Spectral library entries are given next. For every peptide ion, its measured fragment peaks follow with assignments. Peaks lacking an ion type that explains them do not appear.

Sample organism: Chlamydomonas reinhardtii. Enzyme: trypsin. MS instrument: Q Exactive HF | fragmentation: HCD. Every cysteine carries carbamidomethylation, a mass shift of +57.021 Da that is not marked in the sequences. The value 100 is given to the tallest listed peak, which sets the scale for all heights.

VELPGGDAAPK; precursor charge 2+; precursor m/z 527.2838
* 102.056(5) imm(E)
* 129.102(15) y(1)-H2O
* 130.086(3) y(1)-NH3
* 147.113(6) y(1)
* 155.081(3) int(PG)
* 183.149(7) int(LP-CO)
* 201.123(50) a(2)
* 211.144(4) int(LP)
* 212.103(4) int(PGG)
* 226.155(5) y(2)-H2O
* 229.118(100) b(2)
* 240.134(3) int(AAP)
* 244.166(23) y(2)
* 315.202(6) y(3)
* 327.130(19) int(PGGD)
* 342.203(3) b(3)
* 356.685(49) y(8) 2+
* 368.230(3) y(4)-H2O
* 386.241(9) y(4)
* 398.167(7) int(PGGDA)
* 469.204(19) int(PGGDAA)
* 615.308(14) y(7)
* 712.363(52) y(8)
* 825.446(7) y(9)
Match probability: 99%

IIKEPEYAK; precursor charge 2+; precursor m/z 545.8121
* 129.102(100) y(1)-H2O
* 130.086(15) y(1)-NH3
* 136.076(6) imm(Y)
* 147.113(33) y(1)
* 199.180(70) a(2)
* 200.140(7) y(2)-H2O
* 201.124(4) y(2)-NH3
* 218.151(12) y(2)
* 227.175(8) b(2)
* 381.214(13) y(3)
* 390.166(11) int(PEY)
* 424.212(5) y(7)-NH3 2+
* 432.727(19) y(7) 2+
* 461.205(7) int(PEYA)
* 484.242(5) int(KEPE)
* 484.313(7) b(4)
* 489.268(6) y(8) 2+
* 607.308(66) y(5)
* 718.340(20) y(6)-H2O
* 736.351(19) y(6)
* 864.447(40) y(7)
Match probability: 99%

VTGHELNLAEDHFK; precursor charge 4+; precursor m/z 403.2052
* 102.055(13) imm(E)
* 110.072(52) imm(H)
* 120.081(100) imm(F)
* 129.102(10) y(1)-H2O
* 130.086(6) y(1)-NH3
* 147.113(9) y(1)
* 173.129(16) a(2)
* 201.124(9) b(2)
* 294.181(19) y(2)
* 296.135(17) int(TGH)
* 324.131(12) int(GHE)
* 329.152(8) y(5)-H2O 2+
* 364.123(16) int(EDH-H2O)
* 373.678(8) y(6) 2+
* 382.135(19) int(EDH)
* 400.161(9) int(DHF)
* 425.178(22) int(TGHE)
* 431.241(24) y(3)
* 437.214(5) int(GHEL)
* 453.174(13) int(AEDH)
* 494.237(8) int(HELN)
* 657.301(13) y(5)-H2O
* 675.310(33) y(5)
* 746.344(39) y(6)
* 859.427(7) y(7)
Match probability: 99%